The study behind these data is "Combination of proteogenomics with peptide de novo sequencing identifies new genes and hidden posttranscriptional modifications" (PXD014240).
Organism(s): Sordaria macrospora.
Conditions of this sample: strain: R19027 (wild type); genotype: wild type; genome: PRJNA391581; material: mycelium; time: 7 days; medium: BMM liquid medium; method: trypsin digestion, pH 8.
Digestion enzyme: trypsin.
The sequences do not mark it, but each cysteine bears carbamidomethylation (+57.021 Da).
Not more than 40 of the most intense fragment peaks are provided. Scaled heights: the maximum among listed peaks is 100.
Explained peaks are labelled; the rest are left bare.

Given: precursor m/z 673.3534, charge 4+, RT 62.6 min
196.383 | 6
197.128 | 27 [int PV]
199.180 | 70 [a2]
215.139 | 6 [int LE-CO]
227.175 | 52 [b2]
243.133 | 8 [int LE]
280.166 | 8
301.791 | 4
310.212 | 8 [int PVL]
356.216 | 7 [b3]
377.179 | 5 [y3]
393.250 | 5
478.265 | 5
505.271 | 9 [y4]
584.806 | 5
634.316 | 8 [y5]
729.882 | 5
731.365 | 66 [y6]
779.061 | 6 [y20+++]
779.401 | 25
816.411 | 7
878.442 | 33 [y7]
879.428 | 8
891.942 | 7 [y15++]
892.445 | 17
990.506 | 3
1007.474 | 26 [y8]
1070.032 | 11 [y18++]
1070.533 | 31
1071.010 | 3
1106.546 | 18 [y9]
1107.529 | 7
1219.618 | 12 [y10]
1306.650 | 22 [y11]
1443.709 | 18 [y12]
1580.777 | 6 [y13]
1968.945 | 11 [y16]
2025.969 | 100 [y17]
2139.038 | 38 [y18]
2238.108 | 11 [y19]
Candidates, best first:
1. ILEPVLGWTTHHSIVEFPEKSDR [0.99]
Molecular formula: C123H188N32O36; Theoretical neutral mass: 2689.3864 Da; Error: -0.7 ppm; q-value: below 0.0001; Protein match: Xylosidase/arabinosidase (SMACR_06817, A0A8S8ZLJ4); Location: 270-292; Protein's organism: Sordaria macrospora; Neutral mass: 2689.384 Da